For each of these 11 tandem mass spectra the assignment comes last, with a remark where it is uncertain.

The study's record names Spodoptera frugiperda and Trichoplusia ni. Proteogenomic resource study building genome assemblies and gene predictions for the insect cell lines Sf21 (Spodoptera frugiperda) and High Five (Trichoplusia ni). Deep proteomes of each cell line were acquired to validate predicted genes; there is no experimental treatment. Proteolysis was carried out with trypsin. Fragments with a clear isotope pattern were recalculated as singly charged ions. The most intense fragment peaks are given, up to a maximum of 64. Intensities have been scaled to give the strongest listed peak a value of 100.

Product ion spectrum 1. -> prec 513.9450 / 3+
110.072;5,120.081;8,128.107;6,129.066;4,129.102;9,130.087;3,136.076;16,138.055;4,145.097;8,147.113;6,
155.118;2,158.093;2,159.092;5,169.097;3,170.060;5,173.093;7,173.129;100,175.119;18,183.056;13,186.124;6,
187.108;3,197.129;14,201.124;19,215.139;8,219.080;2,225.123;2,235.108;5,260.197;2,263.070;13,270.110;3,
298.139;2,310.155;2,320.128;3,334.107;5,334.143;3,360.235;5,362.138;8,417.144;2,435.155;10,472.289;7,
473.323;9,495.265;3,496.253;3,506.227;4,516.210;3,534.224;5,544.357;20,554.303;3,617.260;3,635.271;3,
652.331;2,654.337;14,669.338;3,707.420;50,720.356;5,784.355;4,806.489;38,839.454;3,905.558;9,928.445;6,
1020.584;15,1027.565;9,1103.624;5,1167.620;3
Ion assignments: no assignments
Interpretation: no reliable match

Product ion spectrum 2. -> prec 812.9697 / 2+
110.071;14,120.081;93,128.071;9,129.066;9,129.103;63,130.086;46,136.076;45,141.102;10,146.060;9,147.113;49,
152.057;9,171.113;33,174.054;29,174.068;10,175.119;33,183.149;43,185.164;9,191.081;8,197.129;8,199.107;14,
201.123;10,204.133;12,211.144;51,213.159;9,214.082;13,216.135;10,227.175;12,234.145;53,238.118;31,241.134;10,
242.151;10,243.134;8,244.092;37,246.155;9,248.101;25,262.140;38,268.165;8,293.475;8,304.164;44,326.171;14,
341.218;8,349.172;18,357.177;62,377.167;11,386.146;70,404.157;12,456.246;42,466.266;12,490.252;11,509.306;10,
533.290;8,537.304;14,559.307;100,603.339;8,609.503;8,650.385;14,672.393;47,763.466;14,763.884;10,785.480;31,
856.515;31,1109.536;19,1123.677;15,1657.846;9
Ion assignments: no assignments
Interpretation: no confident match

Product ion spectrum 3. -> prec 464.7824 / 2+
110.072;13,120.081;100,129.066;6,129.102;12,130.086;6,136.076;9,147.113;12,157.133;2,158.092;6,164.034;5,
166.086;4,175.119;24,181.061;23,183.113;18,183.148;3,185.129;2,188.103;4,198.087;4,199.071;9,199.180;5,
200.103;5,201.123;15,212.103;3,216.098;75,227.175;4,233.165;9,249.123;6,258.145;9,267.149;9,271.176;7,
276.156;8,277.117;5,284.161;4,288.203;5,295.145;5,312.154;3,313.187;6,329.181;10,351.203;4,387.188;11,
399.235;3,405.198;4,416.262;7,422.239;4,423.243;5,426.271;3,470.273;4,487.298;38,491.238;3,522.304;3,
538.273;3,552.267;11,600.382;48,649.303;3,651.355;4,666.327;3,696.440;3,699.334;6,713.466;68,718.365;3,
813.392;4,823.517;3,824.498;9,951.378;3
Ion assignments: 216.098 is b2; 713.466 is y6; 600.382 is y5; 487.298 is y4; 175.119 is y1; 329.181 is b3; 199.071 is b2-NH3; 824.498 is y7-NH3; 271.176 is y2-NH3; 416.262 is y3; 158.092 is y1-NH3; 313.187 is int(LAQ); 200.103 is int(AQ); 288.203 is y2; 199.180 is int(LL-CO); 227.175 is int(LL); 188.103 is a2; 198.087 is b2-H2O; 470.273 is y4-NH3; 312.154 is b3-NH3; 426.271 is int(QLLA); 399.235 is y3-NH3; 696.440 is y6-NH3; 157.133 is int(LA-CO); 185.129 is int(LA)
Interpretation: SQLLAQLR
Confidence in the match: very strong, 98%
Close rivals: none
Elemental formula: C40H73N13O12

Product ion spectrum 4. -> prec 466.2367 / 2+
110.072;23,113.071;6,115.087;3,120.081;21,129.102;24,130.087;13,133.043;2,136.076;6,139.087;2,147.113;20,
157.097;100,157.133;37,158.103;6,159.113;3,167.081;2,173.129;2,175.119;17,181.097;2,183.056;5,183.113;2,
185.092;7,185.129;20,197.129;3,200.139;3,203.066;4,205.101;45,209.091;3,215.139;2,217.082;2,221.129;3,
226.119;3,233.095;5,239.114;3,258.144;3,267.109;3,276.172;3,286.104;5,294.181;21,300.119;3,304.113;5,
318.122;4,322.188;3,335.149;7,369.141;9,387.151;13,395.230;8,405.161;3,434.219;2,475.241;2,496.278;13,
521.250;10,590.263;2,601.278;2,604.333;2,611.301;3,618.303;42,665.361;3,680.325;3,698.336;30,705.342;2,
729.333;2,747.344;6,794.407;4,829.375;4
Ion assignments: 618.303 is y5; 157.133 is a2; 185.129 is b2; 175.119 is y1; 521.250 is y4; 335.149 is y2; 747.344 is y6; 318.122 is y2-NH3; 133.043 is immonium C(cam); 601.278 is y5-NH3; 729.333 is y6-H2O; 434.219 is y3
Interpretation: ALEPSVC(cam)R
Confidence in the match: very strong, 98%
Close rivals: none
Elemental formula: C38H66N12O13S

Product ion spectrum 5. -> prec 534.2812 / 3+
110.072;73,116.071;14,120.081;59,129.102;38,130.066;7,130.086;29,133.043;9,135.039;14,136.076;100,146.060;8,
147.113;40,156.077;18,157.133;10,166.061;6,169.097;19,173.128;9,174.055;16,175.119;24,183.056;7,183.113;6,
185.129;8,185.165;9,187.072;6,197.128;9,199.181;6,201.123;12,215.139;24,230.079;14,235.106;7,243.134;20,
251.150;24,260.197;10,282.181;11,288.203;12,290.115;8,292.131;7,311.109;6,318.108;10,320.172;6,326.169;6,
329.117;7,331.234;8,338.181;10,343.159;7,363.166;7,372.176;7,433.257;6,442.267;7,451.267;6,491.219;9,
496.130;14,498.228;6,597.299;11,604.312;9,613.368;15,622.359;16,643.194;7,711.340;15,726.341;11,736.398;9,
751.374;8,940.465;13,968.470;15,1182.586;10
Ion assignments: no assignments
Interpretation: no reliable match

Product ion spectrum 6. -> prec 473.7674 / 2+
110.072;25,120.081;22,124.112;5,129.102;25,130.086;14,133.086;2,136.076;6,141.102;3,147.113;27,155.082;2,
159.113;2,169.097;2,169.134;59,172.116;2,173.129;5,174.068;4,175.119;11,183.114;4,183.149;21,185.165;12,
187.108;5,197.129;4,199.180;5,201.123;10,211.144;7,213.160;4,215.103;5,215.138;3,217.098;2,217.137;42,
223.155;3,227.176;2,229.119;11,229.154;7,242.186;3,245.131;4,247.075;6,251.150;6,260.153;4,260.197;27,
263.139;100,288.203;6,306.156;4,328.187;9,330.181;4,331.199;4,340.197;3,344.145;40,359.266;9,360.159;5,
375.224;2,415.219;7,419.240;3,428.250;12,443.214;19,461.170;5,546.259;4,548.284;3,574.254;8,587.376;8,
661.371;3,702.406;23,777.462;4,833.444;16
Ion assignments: 217.137 is a2; 344.145 is int(DID); 147.113 is y1; 260.197 is y2; 129.102 is y1-H2O; 702.406 is y6; 443.214 is int(DIDV); 833.444 is y7; 130.086 is y1-NH3; 359.266 is y3; 328.187 is int(IDV); 587.376 is y5; 360.159 is b3; 245.131 is b2; 242.186 is y2-H2O
Interpretation: IMDIDVIK
Confidence in the match: strong, 90%
Close rivals: none
Elemental formula: C42H75N9O13S
Protein match: tRNA (34-2'-O)-methyltransferase regulator WDR6 (SFRICE_003364, A0A2H1WUE9)
Residues: 763-770

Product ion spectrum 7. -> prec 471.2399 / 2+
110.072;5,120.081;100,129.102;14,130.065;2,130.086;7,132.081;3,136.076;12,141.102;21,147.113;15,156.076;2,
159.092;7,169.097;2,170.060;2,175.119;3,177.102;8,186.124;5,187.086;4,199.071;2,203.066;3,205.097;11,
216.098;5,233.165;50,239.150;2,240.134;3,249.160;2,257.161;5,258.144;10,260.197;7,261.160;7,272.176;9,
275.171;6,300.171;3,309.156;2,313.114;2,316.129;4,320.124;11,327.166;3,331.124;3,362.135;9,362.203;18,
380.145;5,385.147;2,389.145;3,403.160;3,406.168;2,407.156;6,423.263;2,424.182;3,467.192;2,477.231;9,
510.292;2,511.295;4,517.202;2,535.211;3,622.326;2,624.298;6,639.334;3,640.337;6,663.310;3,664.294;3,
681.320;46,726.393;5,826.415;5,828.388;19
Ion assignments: 120.081 is immonium F; 233.165 is a2; 681.320 is y6; 828.388 is y7; 362.203 is y3; 147.113 is y1; 129.102 is y1-H2O; 205.097 is int(FG); 320.124 is int(GFD); 258.144 is y2-NH3; 477.231 is y4; 177.102 is int(FG-CO); 130.086 is y1-NH3; 261.160 is b2; 275.171 is y2; 407.156 is int(GFDS); 624.298 is y5; 216.098 is int(SQ); 257.161 is y2-H2O; 203.066 is int(DS); 664.294 is y6-NH3; 331.124 is int(DSQ); 300.171 is b3-H2O; 663.310 is y6-H2O; 467.192 is int(FGFD); 313.114 is int(DSQ-H2O)
Interpretation: LFGFDSQK
Confidence in the match: very strong, 99%
Close rivals: none
Elemental formula: C44H64N10O13
Protein match: Tubulin-specific chaperone C isoform X2 (LOC118265302, A0A9R0EH38)
Residues: 217-224

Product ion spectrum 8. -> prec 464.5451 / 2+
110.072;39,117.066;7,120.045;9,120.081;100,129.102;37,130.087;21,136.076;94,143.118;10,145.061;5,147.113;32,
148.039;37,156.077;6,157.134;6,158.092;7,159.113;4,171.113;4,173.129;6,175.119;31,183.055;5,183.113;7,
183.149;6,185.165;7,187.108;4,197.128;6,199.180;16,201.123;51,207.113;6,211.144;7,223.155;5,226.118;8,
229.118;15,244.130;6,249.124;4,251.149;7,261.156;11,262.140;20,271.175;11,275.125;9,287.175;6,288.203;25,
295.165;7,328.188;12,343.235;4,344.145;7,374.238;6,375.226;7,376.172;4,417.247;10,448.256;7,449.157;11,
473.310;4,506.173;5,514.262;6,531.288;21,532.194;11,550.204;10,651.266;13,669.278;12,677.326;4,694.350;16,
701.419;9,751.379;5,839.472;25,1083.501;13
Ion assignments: no assignments
Interpretation: no peptide assigned

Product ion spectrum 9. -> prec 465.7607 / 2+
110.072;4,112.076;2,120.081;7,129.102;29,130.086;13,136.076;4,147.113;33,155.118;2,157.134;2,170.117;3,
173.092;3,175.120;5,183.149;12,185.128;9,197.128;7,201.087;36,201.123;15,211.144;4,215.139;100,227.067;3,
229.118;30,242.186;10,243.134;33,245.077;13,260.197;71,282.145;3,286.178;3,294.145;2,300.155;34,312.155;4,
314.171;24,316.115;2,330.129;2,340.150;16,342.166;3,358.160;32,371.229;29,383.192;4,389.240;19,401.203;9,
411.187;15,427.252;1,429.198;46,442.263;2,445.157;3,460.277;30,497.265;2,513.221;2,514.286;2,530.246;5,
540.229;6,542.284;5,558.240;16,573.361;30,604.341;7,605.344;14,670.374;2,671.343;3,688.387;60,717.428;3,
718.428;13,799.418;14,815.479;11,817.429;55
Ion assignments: 215.139 is a2; 260.197 is y2; 688.387 is y6; 817.429 is y7; 429.198 is int(EDLA); 201.087 is int(AE); 300.155 is int(DLA); 243.134 is b2; 147.113 is y1; 358.160 is b3; 460.277 is y4; 229.118 is int(DL); 573.361 is y5; 371.229 is y3-H2O; 129.102 is y1-H2O; 314.171 is int(LAE); 389.240 is y3; 340.150 is b3-H2O; 201.123 is int(DL-CO); 799.418 is y7-H2O; 130.086 is y1-NH3; 245.077 is int(ED); 242.186 is y2-H2O; 185.128 is int(LA); 542.284 is b5; 227.067 is int(ED-H2O); 173.092 is int(AE-CO); 157.134 is int(LA-CO); 442.263 is y4-H2O; 514.286 is a5; 670.374 is y6-H2O; 427.252 is int(LAEL)
Interpretation: IEDLAELK
Confidence in the match: very strong, 98%
Close rivals: none
Elemental formula: C41H71N9O15
Protein match: Proteasome subunit beta (LOC118279861, A0A2H1W6J7)
Residues: 244-251

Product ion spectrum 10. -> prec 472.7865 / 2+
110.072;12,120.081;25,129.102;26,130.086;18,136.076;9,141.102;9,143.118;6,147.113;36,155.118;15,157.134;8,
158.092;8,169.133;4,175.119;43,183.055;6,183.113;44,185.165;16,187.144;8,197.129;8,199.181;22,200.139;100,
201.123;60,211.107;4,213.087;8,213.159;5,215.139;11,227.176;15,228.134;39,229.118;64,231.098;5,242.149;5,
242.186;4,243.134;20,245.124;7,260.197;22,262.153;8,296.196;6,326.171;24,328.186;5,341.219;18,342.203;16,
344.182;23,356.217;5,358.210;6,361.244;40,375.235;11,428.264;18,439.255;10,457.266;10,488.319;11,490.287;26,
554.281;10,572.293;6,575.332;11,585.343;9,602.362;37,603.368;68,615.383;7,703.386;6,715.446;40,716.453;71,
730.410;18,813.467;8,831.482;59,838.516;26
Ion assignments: 716.453 is y6; 603.368 is y5; 229.118 is b2; 201.123 is a2; 831.482 is y7; 361.244 is y3; 147.113 is y1; 129.102 is y1-H2O; 490.287 is y4; 326.171 is int(LET-H2O); 344.182 is int(LET); 260.197 is y2; 130.086 is y1-NH3; 342.203 is b3; 457.266 is int(ILET); 813.467 is y7-H2O; 356.217 is int(ILE); 242.186 is y2-H2O; 211.107 is b2-H2O
Interpretation: IDILETLK
Confidence in the match: strong, 95%
Close rivals: none
Elemental formula: C43H77N9O14

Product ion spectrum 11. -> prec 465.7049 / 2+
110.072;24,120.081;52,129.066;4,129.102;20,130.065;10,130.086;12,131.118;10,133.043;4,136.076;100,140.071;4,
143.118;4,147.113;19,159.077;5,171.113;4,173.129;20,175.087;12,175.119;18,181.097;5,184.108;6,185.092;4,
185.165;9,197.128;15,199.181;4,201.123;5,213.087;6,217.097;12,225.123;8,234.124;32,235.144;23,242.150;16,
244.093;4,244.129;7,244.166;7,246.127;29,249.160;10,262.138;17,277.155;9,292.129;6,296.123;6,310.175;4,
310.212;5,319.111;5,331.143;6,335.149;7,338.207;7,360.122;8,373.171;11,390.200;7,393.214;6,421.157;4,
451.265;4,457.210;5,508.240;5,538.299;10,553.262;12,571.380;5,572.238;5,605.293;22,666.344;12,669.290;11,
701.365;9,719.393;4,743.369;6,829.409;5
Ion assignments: 136.076 is immonium Y; 120.081 is immonium F; 234.124 is a2; 605.293 is y5-CH4SO; 129.102 is y1-H2O; 147.113 is y1; 130.086 is y1-NH3; 669.290 is y5; 360.122 is int(PDM(ox)); 335.149 is y5++; 393.214 is y3-CH4SO; 572.238 is y4; 508.240 is y4-CH4SO; 457.210 is y3; 310.175 is y2
Interpretation: NFPDM(ox)YK
Confidence in the match: strong, 85%
Close rivals: something else [very weak, 15%]
Elemental formula: C42H59N9O13S